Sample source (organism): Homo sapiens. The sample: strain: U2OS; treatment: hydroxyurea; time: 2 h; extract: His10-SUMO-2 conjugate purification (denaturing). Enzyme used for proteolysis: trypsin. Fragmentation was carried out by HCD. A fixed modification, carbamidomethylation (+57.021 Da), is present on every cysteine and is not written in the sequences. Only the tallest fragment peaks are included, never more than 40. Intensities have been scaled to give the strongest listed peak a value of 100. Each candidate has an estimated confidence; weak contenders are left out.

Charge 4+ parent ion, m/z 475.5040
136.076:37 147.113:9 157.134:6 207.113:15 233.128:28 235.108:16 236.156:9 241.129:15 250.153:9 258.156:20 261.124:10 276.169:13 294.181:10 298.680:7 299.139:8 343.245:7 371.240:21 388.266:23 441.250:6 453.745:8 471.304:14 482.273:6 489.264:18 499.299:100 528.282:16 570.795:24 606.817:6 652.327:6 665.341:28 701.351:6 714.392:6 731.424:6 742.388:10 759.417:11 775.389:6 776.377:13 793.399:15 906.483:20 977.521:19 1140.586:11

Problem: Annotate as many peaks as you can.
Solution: 147.113 = y1; 294.181 = y2; 441.250 = y3; 528.282 = y4; 665.341 = y5; 793.399 = y6; 906.483 = y7; 453.745 = y7++; 977.521 = y8; 489.264 = y8++; 1140.586 = y9; 570.795 = y9++; 652.327 = y10++; 258.156 = b2; 371.240 = b3; 499.299 = b4; 250.153 = b4++; 298.680 = b5++; 759.417 = b6; 276.169 = y2-H2O; 775.389 = y6-H2O; 776.377 = y6-NH3; 241.129 = b2-NH3; 482.273 = b4-NH3; 742.388 = b6-NH3; 343.245 = a3; 471.304 = a4; 731.424 = a6; 207.113 = YA-CO internal; 233.128 = PY-CO internal; 235.108 = YA internal; 261.124 = PY internal; 136.076 = Y immonium

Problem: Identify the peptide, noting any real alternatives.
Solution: {"TRIQPYYALQHSFFK": "99%"}

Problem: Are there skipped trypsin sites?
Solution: 1 skipped, after R2.